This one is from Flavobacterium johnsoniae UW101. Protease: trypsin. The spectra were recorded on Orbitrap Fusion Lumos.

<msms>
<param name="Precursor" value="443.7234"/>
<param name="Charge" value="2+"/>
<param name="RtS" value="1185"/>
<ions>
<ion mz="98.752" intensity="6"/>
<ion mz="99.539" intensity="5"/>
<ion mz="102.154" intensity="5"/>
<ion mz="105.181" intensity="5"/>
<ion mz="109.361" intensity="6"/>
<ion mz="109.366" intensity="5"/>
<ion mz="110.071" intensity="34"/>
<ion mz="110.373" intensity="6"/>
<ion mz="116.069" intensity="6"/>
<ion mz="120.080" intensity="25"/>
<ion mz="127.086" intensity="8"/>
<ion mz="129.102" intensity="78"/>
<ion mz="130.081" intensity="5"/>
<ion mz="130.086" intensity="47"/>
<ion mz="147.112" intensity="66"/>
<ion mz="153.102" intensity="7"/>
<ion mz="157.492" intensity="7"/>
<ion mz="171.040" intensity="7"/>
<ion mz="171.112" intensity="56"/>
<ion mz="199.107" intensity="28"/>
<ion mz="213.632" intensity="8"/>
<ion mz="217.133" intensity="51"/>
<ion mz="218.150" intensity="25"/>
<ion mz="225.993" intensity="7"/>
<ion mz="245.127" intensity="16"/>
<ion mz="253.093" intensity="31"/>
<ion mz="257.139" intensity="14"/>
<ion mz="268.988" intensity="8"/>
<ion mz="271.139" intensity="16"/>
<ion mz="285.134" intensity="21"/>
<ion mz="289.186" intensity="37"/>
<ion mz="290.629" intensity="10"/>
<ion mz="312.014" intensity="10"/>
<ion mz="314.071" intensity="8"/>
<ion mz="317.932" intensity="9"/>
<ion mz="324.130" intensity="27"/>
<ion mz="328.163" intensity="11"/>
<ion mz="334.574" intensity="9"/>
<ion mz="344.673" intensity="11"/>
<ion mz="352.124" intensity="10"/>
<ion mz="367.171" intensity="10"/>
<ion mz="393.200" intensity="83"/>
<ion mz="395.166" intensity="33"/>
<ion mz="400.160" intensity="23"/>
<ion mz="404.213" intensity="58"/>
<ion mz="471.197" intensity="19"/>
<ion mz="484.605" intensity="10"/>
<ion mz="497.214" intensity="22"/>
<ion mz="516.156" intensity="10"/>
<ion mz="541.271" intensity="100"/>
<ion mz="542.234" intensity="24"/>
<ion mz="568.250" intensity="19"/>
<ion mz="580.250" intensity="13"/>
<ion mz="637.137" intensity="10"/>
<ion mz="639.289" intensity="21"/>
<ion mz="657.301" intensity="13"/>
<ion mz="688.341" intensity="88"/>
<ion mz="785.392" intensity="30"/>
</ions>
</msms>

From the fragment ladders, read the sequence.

The precursor's neutral mass is 885.432 Da, given m/z 443.7234 and charge 2+.

The y-ion series, read from the C-terminus, with a start of 19.018 (water plus a proton):
y1 147.112: +128.094 = K
y2 218.150: +71.038 = A
y3 289.186: +71.036 = A
y4 404.213: +115.027 = D
y5 541.271: +137.058 = H
y6 688.341: +147.070 = F
y7 785.392: +97.051 = P
From the last y ion to the intact peptide (MH+): 101.05 = T

We match the spectrum to TPFHDAAK, calculated mass 885.434 Da.

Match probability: 0.99
Annotation: {"y1": 147.112, "y2": 218.150, "y3": 289.186, "y4": 404.213, "y5": 541.271, "y5++": 271.139, "y6": 688.341, "y6++": 344.673, "y7": 785.392, "y7++": 393.200, "b2": 199.107, "y1-H2O": 129.102, "y1-NH3": 130.086, "b3-H2O": 328.163, "b5-H2O": 580.250, "b5-H2O++": 290.629, "a2": 171.112, "int PF-CO": 217.133, "int PF": 245.127, "int HD": 253.093, "int FH-CO": 257.139, "int FH": 285.134, "int HDA": 324.130, "int HDAA": 395.166, "int FHD": 400.160, "int FHDA": 471.197, "int PFHD": 497.214, "int PFHDA": 568.250, "int PFHDAA": 639.289, "immonium H": 110.071, "immonium F": 120.080}